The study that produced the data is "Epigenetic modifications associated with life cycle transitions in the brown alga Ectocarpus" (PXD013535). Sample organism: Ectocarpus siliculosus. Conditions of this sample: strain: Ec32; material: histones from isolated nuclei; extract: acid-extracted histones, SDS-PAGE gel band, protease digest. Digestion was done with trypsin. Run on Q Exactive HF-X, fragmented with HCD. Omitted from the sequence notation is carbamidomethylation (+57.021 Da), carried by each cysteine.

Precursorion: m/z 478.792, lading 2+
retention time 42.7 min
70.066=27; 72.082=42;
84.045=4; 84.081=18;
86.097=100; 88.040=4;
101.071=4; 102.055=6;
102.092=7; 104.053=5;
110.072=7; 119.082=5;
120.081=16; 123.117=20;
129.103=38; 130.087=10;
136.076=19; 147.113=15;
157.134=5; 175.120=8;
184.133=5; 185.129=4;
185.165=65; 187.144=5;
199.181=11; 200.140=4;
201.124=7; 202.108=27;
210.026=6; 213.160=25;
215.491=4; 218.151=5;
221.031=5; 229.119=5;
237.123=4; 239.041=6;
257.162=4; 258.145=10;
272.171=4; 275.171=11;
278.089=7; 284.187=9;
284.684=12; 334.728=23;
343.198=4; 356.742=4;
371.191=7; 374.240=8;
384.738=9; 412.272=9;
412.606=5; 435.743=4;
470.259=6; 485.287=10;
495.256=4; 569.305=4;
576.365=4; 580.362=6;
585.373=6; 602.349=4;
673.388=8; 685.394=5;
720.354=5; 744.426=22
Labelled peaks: y1+ +K 147.113, y2+ +Q 275.171, y3+ +V 374.240, y5+ +DI 602.349, y6+ +A 673.388, y7+ +A 744.426, b2+ +VL 213.160, b5+ +AAD 470.259, y1-H2O+ 129.103, y1-NH3+ 130.087, y2-H2O+ 257.162, y2-NH3+ 258.145, a2+ 185.165, int. LA-CO 157.134, int. LA 185.129, int. DI-CO 201.124, int. DI 229.119, int. LAAD 371.191, immonium V 72.082, immonium Q-NH3 84.045, immonium K-NH3 84.081, immonium L/I 86.097, immonium D 88.040, immonium Q 101.071
First choice: VLAADIVQK
Reliability: high, 99%
Bonds covered: 7 of 8; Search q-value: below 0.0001; From protein: transketolase (Esi_0198_0021, D8LHQ1); Location: 20-28; Taxon: Ectocarpus siliculosus; Observed mass: 955.569 Da